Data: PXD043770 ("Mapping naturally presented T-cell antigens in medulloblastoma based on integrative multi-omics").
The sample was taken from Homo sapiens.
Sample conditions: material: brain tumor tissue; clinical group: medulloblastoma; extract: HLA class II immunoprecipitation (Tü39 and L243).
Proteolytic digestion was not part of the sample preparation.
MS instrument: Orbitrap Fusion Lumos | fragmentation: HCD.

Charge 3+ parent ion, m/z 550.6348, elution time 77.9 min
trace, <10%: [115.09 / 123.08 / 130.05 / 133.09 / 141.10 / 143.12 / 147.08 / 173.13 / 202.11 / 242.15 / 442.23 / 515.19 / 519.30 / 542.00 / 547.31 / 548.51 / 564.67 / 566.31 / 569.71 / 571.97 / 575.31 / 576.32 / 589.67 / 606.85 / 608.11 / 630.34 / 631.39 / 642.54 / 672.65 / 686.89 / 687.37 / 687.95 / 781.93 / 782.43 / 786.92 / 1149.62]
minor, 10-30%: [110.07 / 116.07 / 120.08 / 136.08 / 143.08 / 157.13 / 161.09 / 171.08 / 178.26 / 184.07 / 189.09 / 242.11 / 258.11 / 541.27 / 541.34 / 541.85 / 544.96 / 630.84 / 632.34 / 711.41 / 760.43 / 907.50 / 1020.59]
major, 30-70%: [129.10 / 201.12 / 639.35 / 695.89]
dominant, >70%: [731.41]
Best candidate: STAIQELFKRISEQ (high, 99%)
Modified residues: none
Precursor mass error: +2.5 ppm
Cleavages seen: 10 of 13
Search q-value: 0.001
Observed mass: 1648.883 Da
Order not fixed by the main ion series: R10-E13
Marked peaks: 120.08 -> immonium F, 130.05 -> y(1)-NH3, 147.08 -> y(1), 161.09 -> a(2), 171.08 -> b(2)-H2O, 173.13 -> internal IS-CO, 189.09 -> b(2), 201.12 -> internal IS, 242.11 -> b(3)-H2O, 242.15 -> internal IQ, 258.11 -> y(2)-H2O, 442.23 -> internal AIQE, 566.31 -> y(9)-H2O 2+, 575.31 -> y(9) 2+, 630.34 -> y(10)-H2O 2+, 630.84 -> y(10)-NH3 2+, 632.34 -> y(5), 639.35 -> y(10) 2+, 687.37 -> y(11)-NH3 2+, 695.89 -> y(11) 2+, 731.41 -> y(12) 2+, 760.43 -> y(6), 781.93 -> y(13) 2+, 907.50 -> y(7), 1020.59 -> y(8), 1149.62 -> y(9)